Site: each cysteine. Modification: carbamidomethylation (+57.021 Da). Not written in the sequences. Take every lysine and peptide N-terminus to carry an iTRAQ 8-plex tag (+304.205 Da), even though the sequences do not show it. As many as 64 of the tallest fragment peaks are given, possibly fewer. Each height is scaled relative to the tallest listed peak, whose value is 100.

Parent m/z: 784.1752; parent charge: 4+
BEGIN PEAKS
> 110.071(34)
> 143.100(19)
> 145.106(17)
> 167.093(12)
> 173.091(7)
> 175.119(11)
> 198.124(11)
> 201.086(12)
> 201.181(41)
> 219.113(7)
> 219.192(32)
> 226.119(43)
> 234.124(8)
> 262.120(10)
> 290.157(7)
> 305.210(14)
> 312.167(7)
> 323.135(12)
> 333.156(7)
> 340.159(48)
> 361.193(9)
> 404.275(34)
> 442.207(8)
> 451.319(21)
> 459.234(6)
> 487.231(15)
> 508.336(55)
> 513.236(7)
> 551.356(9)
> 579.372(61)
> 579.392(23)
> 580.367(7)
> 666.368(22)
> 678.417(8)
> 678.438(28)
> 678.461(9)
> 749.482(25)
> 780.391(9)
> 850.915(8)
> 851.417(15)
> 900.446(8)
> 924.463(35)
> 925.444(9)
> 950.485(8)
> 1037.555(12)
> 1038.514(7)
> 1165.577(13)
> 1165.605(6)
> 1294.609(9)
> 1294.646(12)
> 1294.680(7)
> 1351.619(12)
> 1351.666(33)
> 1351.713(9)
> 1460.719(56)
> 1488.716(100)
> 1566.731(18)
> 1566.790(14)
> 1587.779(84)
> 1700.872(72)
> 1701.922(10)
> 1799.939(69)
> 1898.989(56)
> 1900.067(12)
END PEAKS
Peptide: VFDEELQEGHVLVVPQNFAVAGK (high)
PTMs: only the fixed ones
Elemental formula: C129[13C]14H225N35[15N]2O41
Calculated mass: 3132.7069 Da
Precursor error: -11.2 ppm
Share of listed intensity explained: 69%
Neutral mass: 3132.672 Da
Order taken from the database: P15-F18
Ions assigned: 451.319 y1 +K | 508.336 y2 +G | 579.372 y3 +A | 678.438 y4 +V | 749.482 y5 +A | 404.275 b1 +V | 551.356 b2 +F | 666.368 b3 +D | 924.463 b5 +EE | 1037.555 b6 +L | 1165.605 b7 +Q | 1294.646 b8 +E | 1351.666 b9 +G | 1488.716 b10 +H | 1587.779 b11 +V | 1700.872 b12 +L | 1799.939 b13 +V | 1898.989 b14 +V | 1460.719 a10 | 198.124 int. PQ-CO | 219.113 int. FA | 226.119 int. PQ | 333.156 int. NFA | 340.159 int. PQN | 487.231 int. PQNF | 110.071 H immonium | 305.210 intact tag

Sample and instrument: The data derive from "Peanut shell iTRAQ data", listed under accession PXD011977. Organism of origin: Arachis hypogaea. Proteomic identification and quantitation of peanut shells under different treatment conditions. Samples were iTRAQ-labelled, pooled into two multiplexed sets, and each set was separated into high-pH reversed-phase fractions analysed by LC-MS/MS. Proteolytic enzyme: trypsin. Instrument for these spectra: TripleTOF 5600.